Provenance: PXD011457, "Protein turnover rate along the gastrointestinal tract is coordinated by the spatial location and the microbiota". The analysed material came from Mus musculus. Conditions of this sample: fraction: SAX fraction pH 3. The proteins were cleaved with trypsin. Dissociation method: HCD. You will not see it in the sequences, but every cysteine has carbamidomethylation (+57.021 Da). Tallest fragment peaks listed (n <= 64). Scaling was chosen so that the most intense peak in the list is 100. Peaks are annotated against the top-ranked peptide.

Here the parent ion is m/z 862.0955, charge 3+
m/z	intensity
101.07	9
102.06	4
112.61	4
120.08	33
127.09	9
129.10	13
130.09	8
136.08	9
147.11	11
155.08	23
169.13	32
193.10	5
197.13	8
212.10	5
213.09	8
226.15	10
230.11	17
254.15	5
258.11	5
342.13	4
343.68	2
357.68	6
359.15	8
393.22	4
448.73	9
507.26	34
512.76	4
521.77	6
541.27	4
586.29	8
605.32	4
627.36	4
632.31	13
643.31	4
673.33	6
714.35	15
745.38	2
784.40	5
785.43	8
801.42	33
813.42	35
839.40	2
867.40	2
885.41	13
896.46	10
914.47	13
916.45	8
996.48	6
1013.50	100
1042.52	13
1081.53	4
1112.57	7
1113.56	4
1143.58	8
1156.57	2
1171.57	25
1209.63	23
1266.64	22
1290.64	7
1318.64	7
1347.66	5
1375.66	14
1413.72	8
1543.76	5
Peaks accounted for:
- y(8), 1013.50
- b(8), 813.42
- y(8)(2+), 507.26
- y(6), 801.42
- Imm-F, 120.08
- PV-28 internal, 169.13
- b(11), 1171.57
- GP internal, 155.08
- y(10), 1209.63
- y(11), 1266.64
- TQ internal, 230.11
- b(7), 714.35
- b(13), 1375.66
- y(1)-18, 129.10
- b(9), 914.47
- b(10), 1042.52
- y(1), 147.11
- b(9)-18, 896.46
- Imm-Q, 101.07
- GP-28 internal, 127.09
- b(9)-18(2+), 448.73
- Imm-Y, 136.08
- y(7), 916.45
- y(1)-17, 130.09
- a(11), 1143.58
- a(8), 785.43
- TQE internal, 359.15
- b(11)(2+), 586.29
- PD internal, 213.09
- PV internal, 197.13
- y(12), 1413.72
- a(12), 1290.64
- b(12), 1318.64
- y(9), 1112.57
- b(7)(2+), 357.68
- y(8)-17, 996.48
- b(10)(2+), 521.77
- GPV internal, 254.15
- TQ-18 internal, 212.10
- QE internal, 258.11
- y(6)-17, 784.40
- a(13), 1347.66
- y(10)(2+), 605.32
- Imm-E, 102.06
- b(6), 643.31
- PDTAR internal, 541.27
- b(10)-18(2+), 512.76
Interpretation: AN[+0.9840]SVRNAVTQEFGPVPDTARYYK
Assignment confidence: low, 45%
Lower-ranked matches: ANSVRN[+0.9840]AVTQEFGPVPDTARYYK - low, 40%
Organism: Mus musculus
Measured neutral mass: 2583.265 Da